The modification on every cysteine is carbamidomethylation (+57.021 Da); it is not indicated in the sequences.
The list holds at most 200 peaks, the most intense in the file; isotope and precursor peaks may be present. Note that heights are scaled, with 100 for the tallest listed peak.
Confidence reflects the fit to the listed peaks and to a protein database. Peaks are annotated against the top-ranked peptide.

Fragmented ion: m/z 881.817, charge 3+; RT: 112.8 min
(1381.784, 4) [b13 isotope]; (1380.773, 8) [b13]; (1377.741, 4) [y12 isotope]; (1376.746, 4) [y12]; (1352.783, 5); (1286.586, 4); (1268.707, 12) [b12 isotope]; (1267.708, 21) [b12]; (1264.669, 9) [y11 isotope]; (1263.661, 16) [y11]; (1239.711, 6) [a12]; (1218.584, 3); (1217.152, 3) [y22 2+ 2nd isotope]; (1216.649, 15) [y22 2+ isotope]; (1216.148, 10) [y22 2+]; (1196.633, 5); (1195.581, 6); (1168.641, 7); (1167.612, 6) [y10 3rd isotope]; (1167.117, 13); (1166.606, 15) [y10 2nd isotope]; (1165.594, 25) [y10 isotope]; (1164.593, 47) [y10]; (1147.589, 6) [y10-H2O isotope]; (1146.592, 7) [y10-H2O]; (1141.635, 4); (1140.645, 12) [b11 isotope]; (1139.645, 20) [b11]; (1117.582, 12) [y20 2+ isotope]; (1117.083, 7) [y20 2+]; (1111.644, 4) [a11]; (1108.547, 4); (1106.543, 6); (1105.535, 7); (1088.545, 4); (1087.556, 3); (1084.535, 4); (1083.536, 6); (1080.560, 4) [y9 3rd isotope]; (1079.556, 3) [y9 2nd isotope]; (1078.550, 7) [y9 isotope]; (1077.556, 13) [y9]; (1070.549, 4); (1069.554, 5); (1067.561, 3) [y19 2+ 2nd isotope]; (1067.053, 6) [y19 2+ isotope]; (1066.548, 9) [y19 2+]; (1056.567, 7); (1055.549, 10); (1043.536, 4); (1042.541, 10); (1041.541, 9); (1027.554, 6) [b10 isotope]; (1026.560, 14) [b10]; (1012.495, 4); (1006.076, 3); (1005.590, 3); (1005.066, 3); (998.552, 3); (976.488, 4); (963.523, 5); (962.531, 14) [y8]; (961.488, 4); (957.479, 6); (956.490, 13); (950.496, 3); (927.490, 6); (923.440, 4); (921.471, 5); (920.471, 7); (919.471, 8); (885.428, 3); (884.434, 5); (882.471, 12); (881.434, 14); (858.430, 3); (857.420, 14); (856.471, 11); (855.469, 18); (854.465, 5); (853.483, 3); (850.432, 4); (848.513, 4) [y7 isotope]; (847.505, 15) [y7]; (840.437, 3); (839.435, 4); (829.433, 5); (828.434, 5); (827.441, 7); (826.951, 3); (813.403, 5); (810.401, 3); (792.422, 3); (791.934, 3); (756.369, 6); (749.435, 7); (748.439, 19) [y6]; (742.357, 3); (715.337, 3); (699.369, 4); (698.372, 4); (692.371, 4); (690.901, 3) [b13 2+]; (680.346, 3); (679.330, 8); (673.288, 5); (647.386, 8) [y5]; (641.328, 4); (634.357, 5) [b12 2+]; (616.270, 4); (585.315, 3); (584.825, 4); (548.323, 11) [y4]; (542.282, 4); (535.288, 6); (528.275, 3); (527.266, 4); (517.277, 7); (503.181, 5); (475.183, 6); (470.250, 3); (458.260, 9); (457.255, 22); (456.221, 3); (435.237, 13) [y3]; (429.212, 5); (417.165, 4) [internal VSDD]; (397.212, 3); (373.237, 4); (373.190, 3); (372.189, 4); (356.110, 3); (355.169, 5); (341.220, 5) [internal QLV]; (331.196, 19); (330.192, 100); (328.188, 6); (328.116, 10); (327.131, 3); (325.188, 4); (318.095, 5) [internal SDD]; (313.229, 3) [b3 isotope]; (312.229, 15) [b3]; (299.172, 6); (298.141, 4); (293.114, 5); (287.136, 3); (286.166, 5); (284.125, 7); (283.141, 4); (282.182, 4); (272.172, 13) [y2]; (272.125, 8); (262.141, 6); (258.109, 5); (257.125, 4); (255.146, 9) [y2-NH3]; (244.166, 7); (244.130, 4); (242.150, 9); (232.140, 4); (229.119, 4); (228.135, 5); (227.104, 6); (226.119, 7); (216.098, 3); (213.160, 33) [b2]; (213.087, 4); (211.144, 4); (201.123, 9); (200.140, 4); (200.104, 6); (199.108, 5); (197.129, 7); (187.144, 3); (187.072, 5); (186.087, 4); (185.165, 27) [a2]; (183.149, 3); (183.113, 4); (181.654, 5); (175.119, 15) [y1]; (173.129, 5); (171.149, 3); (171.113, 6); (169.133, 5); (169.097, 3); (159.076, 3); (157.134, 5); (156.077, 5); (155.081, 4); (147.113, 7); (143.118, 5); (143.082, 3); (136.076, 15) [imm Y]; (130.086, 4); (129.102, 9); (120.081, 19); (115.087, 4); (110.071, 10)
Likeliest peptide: VLVVTGDRDALQLVSDDVTVLYPR [high]
Elemental formula: C117H195N31O38; Theoretical neutral mass: 2642.4279 Da; Share of listed intensity explained: 38%; Backbone bonds with an ion: 18 of 23; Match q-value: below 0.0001; Source protein: DNA polymerase I (polA, P9WNU5); Position in protein: 142-165; Species: Mycobacterium tuberculosis; Neutral mass: 2642.429 Da; Order not fixed by the main ion series: V1-L2, G6-A10

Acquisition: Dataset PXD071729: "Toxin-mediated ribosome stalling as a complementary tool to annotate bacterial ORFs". The biological material was derived from Mycobacterium tuberculosis H37Rv. Cleaved with trypsin. Data were collected on Orbitrap Eclipse.